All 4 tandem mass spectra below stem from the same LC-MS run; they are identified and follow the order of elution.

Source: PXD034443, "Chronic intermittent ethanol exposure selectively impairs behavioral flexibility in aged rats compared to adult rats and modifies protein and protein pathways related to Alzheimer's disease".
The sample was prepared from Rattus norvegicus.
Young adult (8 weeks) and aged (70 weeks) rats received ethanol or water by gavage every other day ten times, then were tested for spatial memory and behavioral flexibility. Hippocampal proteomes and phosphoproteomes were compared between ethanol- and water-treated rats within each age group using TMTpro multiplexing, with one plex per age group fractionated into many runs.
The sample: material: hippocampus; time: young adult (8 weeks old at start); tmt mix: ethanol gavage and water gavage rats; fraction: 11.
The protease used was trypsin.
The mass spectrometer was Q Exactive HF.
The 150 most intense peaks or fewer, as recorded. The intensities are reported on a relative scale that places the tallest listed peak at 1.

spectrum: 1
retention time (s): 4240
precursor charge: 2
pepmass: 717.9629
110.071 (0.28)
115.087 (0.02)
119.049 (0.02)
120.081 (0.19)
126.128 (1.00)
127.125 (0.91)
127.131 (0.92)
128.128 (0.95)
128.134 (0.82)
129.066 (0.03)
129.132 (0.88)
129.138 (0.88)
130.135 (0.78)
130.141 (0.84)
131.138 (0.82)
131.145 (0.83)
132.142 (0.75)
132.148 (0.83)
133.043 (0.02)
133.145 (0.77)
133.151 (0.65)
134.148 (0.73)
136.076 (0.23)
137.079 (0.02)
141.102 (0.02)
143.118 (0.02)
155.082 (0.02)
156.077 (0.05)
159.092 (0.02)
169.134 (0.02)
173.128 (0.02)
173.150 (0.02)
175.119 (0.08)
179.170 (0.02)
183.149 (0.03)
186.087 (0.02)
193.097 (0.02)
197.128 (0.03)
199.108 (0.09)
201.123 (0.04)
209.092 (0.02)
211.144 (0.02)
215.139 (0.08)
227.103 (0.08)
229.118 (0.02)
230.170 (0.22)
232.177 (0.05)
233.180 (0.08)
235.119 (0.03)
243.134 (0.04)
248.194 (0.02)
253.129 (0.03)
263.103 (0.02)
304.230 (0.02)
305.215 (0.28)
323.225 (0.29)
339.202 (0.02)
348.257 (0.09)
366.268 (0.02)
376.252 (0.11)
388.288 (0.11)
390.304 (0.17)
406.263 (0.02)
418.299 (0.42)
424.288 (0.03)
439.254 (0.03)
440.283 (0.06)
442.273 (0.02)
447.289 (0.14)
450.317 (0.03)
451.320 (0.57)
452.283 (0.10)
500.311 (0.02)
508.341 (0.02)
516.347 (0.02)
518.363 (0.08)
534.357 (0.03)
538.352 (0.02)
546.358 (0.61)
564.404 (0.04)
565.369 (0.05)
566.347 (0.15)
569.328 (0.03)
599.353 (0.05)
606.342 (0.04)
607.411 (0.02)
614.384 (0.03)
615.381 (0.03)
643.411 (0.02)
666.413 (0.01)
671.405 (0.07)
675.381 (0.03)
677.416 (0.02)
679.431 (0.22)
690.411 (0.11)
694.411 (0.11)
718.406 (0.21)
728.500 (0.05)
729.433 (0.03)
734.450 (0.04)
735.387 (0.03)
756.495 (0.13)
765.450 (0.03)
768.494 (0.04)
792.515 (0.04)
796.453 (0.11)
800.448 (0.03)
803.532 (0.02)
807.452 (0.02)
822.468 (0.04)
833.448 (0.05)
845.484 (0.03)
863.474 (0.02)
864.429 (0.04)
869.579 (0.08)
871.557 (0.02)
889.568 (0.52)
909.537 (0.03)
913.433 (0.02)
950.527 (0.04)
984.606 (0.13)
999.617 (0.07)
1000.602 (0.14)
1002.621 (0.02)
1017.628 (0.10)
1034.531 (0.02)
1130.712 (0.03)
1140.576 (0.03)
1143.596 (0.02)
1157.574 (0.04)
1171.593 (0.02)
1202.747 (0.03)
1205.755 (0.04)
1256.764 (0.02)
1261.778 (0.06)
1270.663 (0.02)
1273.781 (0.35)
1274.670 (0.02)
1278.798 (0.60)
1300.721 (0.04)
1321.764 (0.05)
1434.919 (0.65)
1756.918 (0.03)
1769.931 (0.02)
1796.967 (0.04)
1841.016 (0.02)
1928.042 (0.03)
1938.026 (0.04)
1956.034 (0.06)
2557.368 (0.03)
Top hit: (tmtpro)-IQPILDK(tmtpro)
Confidence: 99%
Alternative assignments: none in contention
Explained intensity: 74% | Order taken from the database: none
Assigned peaks:
mz,ion
126.128,reporter
127.125,reporter
127.131,reporter
128.128,reporter
128.134,reporter
129.132,reporter
129.138,reporter
130.135,reporter
130.141,reporter
131.138,reporter
131.145,reporter
132.142,reporter
132.148,reporter
133.145,reporter
133.151,reporter
134.148,reporter
305.215,cleaved tag
339.202,int. QPI
390.304,a1
418.299,b1
439.254,int. PILD
451.320,y1
452.283,int. QPIL
500.311,y6-18^2+
518.363,a2
546.358,b2
566.347,y2
643.411,b3
679.431,y3
728.500,a4
756.495,b4
792.515,y4
869.579,b5
871.557,y5-18
889.568,y5
984.606,b6
999.617,y6-18
1000.602,y6-17
1017.628,y6
1434.919,precursor

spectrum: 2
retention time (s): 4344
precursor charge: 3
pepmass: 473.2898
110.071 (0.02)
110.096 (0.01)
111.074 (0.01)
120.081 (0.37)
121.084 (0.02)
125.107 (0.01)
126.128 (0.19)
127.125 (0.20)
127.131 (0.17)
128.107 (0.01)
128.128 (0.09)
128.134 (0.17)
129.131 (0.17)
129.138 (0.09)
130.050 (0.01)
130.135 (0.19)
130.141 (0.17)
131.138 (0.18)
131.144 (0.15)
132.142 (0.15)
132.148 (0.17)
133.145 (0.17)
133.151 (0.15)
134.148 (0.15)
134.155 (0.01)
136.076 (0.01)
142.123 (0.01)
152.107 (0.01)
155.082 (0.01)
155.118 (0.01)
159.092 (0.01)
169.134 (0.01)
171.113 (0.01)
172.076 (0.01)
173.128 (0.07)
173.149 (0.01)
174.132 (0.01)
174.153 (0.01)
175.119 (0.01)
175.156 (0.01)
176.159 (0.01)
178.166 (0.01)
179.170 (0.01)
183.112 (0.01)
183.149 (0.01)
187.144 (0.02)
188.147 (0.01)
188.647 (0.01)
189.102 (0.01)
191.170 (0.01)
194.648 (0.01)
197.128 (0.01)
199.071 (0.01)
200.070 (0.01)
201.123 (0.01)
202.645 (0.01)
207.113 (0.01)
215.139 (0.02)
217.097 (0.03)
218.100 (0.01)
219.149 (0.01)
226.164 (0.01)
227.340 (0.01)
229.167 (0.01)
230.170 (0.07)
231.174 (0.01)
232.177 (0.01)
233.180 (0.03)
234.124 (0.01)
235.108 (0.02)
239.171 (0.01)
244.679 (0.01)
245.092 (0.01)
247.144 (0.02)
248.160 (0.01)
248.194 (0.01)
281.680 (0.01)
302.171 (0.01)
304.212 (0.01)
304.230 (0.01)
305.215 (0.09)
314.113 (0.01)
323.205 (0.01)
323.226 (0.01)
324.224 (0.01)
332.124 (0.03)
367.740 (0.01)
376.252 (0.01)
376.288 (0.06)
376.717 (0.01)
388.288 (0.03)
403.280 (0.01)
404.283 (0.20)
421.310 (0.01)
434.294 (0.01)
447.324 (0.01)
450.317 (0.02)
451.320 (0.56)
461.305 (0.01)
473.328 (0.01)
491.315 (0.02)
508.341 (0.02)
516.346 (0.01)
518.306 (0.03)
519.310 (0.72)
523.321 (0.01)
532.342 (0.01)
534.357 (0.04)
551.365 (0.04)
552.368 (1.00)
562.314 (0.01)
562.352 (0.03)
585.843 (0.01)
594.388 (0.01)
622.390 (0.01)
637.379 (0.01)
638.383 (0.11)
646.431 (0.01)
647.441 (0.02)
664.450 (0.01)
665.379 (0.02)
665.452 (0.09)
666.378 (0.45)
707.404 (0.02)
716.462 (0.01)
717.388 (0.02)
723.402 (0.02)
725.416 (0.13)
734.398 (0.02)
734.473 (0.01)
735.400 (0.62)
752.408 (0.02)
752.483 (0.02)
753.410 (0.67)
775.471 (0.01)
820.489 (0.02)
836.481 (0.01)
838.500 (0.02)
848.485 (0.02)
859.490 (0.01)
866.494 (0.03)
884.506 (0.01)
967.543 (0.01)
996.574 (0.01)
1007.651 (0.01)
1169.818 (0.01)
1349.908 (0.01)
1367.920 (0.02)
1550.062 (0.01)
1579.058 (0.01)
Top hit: (tmtpro)-VDFSITK(tmtpro)
Confidence: 99%
Alternative assignments: none in contention
Explained intensity: 91% | Organism: Rattus norvegicus | Order taken from the database: none
Assigned peaks:
mz,ion
120.081,F immonium
121.084,F immonium 13C
126.128,reporter
127.125,reporter
127.131,reporter
128.128,reporter
128.134,reporter
129.131,reporter
129.138,reporter
130.135,reporter
130.141,reporter
131.138,reporter
131.144,reporter
132.142,reporter
132.148,reporter
133.145,reporter
133.151,reporter
134.148,reporter
134.155,reporter
173.128,int. SI-28
174.132,int. SI-28 13C
183.112,int. SI-18
187.144,int. IT-28
188.147,int. IT-28 13C
197.128,int. IT-18
201.123,int. SI
207.113,int. FS-28
215.139,int. IT
217.097,int. FS-18
218.100,int. FS-18 13C
226.164,y1^2+
235.108,int. FS
302.171,int. SIT
305.215,cleaved tag
324.224,y3-18^2+
367.740,y4-18^2+
376.288,a1
404.283,b1
434.294,y1-17
451.320,y1
491.315,a2
519.310,b2
534.357,y2-18
552.368,y2
638.383,a3
647.441,y3-18
665.452,y3
666.378,b3
725.416,a4
734.473,y4-18
735.400,b4-18
752.483,y4
753.410,b4
838.500,a5
848.485,b5-18
866.494,b5
967.543,b6
996.574,y6-18

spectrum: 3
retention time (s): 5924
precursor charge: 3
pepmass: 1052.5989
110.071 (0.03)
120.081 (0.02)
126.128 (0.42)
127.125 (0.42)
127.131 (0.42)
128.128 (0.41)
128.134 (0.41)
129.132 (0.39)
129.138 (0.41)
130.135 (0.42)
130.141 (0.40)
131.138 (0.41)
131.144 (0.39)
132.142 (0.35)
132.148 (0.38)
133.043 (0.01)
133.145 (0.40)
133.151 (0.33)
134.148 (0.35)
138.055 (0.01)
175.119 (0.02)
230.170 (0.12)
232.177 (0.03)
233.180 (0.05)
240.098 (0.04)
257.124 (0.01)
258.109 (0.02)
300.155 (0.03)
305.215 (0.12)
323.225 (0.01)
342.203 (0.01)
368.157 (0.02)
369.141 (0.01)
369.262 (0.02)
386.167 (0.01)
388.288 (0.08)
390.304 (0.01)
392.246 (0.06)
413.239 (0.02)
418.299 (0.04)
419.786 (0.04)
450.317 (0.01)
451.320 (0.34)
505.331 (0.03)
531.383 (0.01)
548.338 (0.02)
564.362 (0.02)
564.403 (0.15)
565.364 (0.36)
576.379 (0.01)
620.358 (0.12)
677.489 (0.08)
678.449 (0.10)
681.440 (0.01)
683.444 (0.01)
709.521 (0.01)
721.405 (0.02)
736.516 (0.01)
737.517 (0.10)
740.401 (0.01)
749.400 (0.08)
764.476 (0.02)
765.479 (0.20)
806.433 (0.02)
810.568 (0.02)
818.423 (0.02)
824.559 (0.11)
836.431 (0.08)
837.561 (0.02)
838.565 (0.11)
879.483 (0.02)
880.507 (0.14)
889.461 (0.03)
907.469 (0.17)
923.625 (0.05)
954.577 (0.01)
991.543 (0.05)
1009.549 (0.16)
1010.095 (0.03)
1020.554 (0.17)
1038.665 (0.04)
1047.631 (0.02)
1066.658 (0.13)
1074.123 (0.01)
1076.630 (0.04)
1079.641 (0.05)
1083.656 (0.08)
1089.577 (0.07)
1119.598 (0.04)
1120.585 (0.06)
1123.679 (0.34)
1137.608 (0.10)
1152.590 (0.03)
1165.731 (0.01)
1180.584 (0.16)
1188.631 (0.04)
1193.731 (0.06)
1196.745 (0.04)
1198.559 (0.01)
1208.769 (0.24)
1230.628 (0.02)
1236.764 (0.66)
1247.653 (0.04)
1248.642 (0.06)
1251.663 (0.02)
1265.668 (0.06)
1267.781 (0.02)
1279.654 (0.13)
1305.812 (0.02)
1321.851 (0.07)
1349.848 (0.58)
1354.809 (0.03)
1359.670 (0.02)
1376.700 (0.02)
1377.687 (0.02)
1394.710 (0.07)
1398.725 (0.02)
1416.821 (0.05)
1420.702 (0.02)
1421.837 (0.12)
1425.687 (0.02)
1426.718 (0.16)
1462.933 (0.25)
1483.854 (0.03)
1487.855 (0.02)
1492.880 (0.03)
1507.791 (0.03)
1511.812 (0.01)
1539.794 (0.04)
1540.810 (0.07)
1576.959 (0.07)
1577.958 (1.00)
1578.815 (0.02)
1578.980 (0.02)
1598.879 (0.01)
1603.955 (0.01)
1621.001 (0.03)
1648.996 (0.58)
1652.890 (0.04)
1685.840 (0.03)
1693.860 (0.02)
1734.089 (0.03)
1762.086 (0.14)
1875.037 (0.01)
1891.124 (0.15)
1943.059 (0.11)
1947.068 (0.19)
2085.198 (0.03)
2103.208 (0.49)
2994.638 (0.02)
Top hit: (tmtpro)-K(tmtpro)TPMGIILDALEQQEDSINK(tmtpro)
Confidence: 99%
Alternative assignments: none in contention
Explained intensity: 75% | Organism: Rattus norvegicus | Order taken from the database: P3-M4
Assigned peaks:
mz,ion
126.128,reporter
127.125,reporter
127.131,reporter
128.128,reporter
128.134,reporter
129.132,reporter
129.138,reporter
130.135,reporter
130.141,reporter
131.138,reporter
131.144,reporter
132.142,reporter
132.148,reporter
133.145,reporter
133.151,reporter
134.148,reporter
240.098,int. EQ-18
257.124,int. QQ
258.109,int. EQ
300.155,int. LDA
305.215,cleaved tag
342.203,int. ILD
368.157,int. EQQ-18
369.262,b1^2+
386.167,int. EQQ
413.239,int. ILDA
419.786,b2^2+
451.320,y1
548.338,y2-17
565.364,y2
678.449,y3
709.521,a1
737.517,b1
765.479,y4
810.568,a2
838.565,b2
880.507,y5
991.543,y6-18
1009.549,y6
1010.095,b13^2+
1038.665,a4
1066.658,b4
1074.123,b14^2+
1119.598,y7-18
1120.585,y7-17
1123.679,b5
1137.608,y7
1208.769,a6
1236.764,b6
1247.653,y8-18
1248.642,y8-17
1265.668,y8
1321.851,a7
1349.848,b7
1376.700,y9-18
1394.710,y9
1462.933,b8
1507.791,y10
1577.958,b9
1621.001,a10
1648.996,b10
1693.860,y12
1734.089,a11
1762.086,b11
1891.124,b12

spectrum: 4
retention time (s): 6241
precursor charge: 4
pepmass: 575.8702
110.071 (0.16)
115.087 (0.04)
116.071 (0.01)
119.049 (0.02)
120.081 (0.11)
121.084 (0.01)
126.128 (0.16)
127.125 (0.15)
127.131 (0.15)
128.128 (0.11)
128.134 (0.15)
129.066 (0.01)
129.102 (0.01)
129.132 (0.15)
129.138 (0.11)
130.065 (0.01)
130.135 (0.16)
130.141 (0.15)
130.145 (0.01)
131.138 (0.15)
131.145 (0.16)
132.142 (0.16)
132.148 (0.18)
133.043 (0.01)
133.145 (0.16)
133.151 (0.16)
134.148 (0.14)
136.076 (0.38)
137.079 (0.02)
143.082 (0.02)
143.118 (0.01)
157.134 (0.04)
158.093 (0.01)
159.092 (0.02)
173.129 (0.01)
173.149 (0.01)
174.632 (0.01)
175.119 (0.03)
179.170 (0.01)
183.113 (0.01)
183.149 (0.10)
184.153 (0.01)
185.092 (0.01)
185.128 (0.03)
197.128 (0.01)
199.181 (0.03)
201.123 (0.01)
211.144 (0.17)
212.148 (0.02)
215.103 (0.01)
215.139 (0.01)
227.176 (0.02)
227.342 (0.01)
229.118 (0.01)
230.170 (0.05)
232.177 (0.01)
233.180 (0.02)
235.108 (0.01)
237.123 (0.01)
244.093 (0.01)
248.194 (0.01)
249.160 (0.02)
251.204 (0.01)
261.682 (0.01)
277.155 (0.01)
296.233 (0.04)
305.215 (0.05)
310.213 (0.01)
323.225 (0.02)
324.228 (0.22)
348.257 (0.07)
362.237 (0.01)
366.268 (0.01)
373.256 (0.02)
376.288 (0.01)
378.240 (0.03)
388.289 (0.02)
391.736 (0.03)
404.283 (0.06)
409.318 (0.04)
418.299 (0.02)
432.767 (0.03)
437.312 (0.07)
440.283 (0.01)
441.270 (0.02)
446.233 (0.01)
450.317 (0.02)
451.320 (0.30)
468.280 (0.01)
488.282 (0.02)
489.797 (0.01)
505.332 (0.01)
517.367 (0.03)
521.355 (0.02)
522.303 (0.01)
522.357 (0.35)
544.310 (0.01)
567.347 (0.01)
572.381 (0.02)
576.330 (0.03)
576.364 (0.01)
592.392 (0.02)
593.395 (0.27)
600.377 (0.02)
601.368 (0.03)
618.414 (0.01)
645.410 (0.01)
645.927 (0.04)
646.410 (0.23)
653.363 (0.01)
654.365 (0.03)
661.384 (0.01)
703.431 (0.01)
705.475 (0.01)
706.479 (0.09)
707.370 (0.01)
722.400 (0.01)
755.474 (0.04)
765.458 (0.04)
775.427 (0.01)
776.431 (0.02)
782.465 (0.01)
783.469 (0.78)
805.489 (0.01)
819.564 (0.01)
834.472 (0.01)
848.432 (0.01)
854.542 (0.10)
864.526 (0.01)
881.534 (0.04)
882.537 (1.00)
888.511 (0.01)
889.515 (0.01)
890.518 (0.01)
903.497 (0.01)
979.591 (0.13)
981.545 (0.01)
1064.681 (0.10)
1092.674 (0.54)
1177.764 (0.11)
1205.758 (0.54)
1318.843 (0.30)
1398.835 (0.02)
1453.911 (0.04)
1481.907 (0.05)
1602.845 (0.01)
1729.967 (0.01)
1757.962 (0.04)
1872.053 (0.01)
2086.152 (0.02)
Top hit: (tmtpro)-VLEHVPLLLYILAAK(tmtpro)
Confidence: 99%
Alternative assignments: none in contention
Explained intensity: 87% | Organism: Rattus norvegicus | Order taken from the database: none
Assigned peaks:
mz,ion
110.071,H immonium
115.087,int. AA-28
126.128,reporter
127.125,reporter
127.131,reporter
128.128,reporter
128.134,reporter
129.132,reporter
129.138,reporter
130.135,reporter
130.141,reporter
130.145,reporter
131.138,reporter
131.145,reporter
132.142,reporter
132.148,reporter
133.145,reporter
133.151,reporter
134.148,reporter
136.076,Y immonium
137.079,Y immonium 13C
143.082,int. AA
157.134,int. LA-28
183.149,int. PL-28
184.153,int. PL-28 13C
185.128,int. LA
197.128,int. VP
199.181,int. LL-28
211.144,int. PL
212.148,int. PL 13C
227.176,int. LL
249.160,int. LY-28
261.682,y2^2+
277.155,int. LY
305.215,cleaved tag
310.213,int. VPL
324.228,int. PLL
376.288,a1
404.283,b1
432.767,b5-18^2+
437.312,int. PLLL
451.320,y1
505.332,y2-17
517.367,b2
522.357,y2
593.395,y3
600.377,int. PLLLY
618.414,a3
646.410,b3
706.479,y4
755.474,a4
765.458,b4-18
783.469,b4
819.564,y5
854.542,b12^2+
864.526,b5-18
882.537,b5
979.591,b6
1064.681,a7
1092.674,b7
1177.764,a8
1205.758,b8
1318.843,b9
1453.911,a10
1481.907,b10